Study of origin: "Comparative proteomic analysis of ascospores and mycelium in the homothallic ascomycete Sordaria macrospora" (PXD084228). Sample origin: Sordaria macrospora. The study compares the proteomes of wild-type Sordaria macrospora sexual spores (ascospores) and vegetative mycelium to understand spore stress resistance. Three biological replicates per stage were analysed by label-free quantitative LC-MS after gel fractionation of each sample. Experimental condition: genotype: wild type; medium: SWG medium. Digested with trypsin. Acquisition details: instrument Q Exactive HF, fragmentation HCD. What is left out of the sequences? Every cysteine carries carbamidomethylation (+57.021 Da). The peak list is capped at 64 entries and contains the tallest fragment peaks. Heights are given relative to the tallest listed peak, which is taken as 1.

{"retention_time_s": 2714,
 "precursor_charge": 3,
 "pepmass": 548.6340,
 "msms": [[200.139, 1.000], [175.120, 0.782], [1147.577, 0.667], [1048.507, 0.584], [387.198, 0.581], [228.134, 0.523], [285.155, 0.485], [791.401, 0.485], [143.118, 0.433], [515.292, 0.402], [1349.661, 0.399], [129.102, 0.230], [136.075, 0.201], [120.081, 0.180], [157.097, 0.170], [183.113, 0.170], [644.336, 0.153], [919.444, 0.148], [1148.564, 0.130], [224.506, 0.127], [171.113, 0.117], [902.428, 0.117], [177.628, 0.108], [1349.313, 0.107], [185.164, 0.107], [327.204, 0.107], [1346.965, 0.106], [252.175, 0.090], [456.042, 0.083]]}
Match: VGINIVEQFEKPDR (99%)
Mods: none; Chemical formula: C73H118N20O23; Bond coverage: 8 of 13; Measured neutral mass: 1642.880 Da; Residues whose order the peaks leave open: V1-G2, I3-I5, E7-Q8, P12-D13
Ions assigned: 120.081 [Imm-F]; 129.102 [a2]; 143.118 [int GI-CO]; 157.097 [b2]; 171.113 [int GI]; 175.120 [y1]; 200.139 [int IN-CO]; 228.134 [int IN]; 252.175 [b3-H2O]; 285.155 [int GIN]; 327.204 [int NIV]; 387.198 [y3]; 515.292 [y4]; 644.336 [y5]; 791.401 [y6]; 902.428 [y7-NH3]; 1048.507 [y8]; 1147.577 [y9]